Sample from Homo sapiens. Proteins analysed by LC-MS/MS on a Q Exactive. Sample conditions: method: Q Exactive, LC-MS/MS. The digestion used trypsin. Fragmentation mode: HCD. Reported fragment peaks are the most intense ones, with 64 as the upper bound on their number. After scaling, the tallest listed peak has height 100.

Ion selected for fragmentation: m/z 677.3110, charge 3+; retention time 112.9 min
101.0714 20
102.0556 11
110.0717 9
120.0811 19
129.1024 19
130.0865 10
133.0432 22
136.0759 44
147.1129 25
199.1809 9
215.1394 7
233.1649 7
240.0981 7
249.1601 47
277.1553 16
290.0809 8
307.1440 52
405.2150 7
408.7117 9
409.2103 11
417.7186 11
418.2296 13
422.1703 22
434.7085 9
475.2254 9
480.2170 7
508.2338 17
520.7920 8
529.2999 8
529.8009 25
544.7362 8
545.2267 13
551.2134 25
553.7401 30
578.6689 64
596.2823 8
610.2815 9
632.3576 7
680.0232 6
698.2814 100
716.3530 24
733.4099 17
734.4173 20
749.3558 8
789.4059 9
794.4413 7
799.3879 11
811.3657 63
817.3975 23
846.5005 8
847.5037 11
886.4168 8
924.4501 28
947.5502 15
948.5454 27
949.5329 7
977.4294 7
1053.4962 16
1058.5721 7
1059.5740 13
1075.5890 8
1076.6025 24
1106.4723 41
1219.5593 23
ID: LGMRGSNTC[Carbamidomethyl]ELIFEDC[Carbamidomethyl]K (99%)
Molecular formula: C83H136N24O29S3 | Calculated monoisotopic mass: 2028.9067 Da | Precursor error: +2.2 ppm | Share of listed intensity explained: 53% | Cleavages seen: 10 of 16 | Protein: Isovaleryl-CoA dehydrogenase, mitochondrial (IVD, P26440) | Measured neutral mass: 2028.911 Da
Peak assignments:
101.0714 20 ?
102.0556 11 imm E
110.0717 9 ?
120.0811 19 imm F
129.1024 19 y1-H2O
130.0865 10 y1-NH3
133.0432 22 imm C(cam)
136.0759 44 ?
147.1129 25 y1
199.1809 9 ?
215.1394 7 ?
233.1649 7 ?
240.0981 7 ?
249.1601 47 ?
277.1553 16 ?
290.0809 8 int(C[Carbamidomethyl]E)
307.1440 52 y2
405.2150 7 ?
408.7117 9 ?
409.2103 11 ?
417.7186 11 ?
418.2296 13 ?
422.1703 22 y3
434.7085 9 ?
475.2254 9 ?
480.2170 7 b9-H2O 2+
508.2338 17 ?
520.7920 8 ?
529.2999 8 ?
529.8009 25 ?
544.7362 8 b10-H2O 2+
545.2267 13 b10-NH3 2+
551.2134 25 y4
553.7401 30 b10 2+
578.6689 64 ?
596.2823 8 ?
610.2815 9 b11 2+
632.3576 7 ?
680.0232 6 ?
698.2814 100 y5
716.3530 24 b7
733.4099 17 ?
734.4173 20 ?
749.3558 8 ?
789.4059 9 a8
794.4413 7 ?
799.3879 11 b8-H2O
811.3657 63 y6
817.3975 23 b8
846.5005 8 ?
847.5037 11 ?
886.4168 8 ?
924.4501 28 y7
947.5502 15 ?
948.5454 27 ?
949.5329 7 ?
977.4294 7 b9
1053.4962 16 y8
1058.5721 7 ?
1059.5740 13 ?
1075.5890 8 ?
1076.6025 24 ?
1106.4723 41 b10
1219.5593 23 b11